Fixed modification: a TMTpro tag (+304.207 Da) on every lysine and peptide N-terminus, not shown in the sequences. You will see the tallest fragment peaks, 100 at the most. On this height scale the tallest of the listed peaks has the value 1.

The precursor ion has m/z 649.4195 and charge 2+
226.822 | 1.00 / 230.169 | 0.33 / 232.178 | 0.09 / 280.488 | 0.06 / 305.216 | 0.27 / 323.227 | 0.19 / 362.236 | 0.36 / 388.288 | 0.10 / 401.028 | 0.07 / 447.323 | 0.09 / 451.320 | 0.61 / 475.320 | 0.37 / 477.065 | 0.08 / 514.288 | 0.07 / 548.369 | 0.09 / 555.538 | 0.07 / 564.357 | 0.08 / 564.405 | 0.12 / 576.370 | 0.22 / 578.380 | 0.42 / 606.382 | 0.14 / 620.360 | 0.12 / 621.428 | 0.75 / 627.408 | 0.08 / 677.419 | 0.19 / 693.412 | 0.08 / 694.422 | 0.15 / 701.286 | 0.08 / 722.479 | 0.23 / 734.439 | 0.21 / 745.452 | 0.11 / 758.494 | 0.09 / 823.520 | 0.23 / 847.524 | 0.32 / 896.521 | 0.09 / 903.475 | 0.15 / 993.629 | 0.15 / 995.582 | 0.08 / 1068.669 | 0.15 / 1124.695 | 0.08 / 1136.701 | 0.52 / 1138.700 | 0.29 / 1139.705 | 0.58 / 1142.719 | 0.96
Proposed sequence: GITTGLK 99%
Modified residues: only the fixed ones; Molecular formula: C46[13C]14H106N10[15N]4O16; Theoretical neutral mass: 1296.8262 Da; Precursor mass error: -1.4 ppm; Bonds covered: 6 of 6; Neutral mass: 1296.824 Da; Stretches of unproven order: none
Peaks accounted for: 305.216 tag ion; 362.236 b1+; 447.323 a2+; 451.320 y1+; 475.320 b2+; 548.369 a3+; 564.405 y2+; 576.370 b3+; 621.428 y3+; 677.419 b4+; 722.479 y4+; 734.439 b5+; 823.520 y5+; 847.524 b6+

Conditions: The sample under study is from Bdellovibrio bacteriovorus HD100. The sample: strain: HD100 and K-12 MG1655; material: cell pellet; genotype: wild type; medium: Ca/HEPES buffer. Enzyme: trypsin. MS used: Orbitrap Fusion Lumos.